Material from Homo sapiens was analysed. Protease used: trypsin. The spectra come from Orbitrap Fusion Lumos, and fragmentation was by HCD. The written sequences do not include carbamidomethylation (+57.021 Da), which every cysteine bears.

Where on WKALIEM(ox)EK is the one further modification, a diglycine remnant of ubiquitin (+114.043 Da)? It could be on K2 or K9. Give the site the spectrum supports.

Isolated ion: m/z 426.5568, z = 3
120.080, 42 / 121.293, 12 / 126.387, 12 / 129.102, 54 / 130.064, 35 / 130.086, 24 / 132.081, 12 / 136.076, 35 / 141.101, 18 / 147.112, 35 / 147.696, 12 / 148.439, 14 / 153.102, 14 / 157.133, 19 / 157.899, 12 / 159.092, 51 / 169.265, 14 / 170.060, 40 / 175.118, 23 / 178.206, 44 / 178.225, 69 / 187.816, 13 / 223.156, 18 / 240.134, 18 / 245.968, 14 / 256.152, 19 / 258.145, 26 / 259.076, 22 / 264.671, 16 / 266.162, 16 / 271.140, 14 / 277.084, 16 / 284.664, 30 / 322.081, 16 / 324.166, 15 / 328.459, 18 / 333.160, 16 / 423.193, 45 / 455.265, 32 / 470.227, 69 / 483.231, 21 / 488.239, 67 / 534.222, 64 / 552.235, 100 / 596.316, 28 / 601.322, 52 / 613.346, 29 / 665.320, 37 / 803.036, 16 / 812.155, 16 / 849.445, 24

What is seen for y(3) at 423.193, y(4) at 552.235 and y(5) at 665.320 fits K2 and does not fit K9. So it is K2: WK(gg)ALIEM(ox)EK.

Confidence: firm
Assigned peaks: 129.102 (y(1)-H2O) | 130.086 (y(1)-NH3) | 147.112 (y(1)) | 159.092 (immonium W) | 258.145 (y(2)-H2O) | 333.160 (y(5) 2+) | 423.193 (y(3)) | 483.231 (b(3)-NH3) | 488.239 (y(4)-CH4SO) | 534.222 (y(4)-H2O) | 552.235 (y(4)) | 596.316 (b(4)-NH3) | 601.322 (y(5)-CH4SO) | 613.346 (b(4)) | 665.320 (y(5)) | 849.445 (y(7))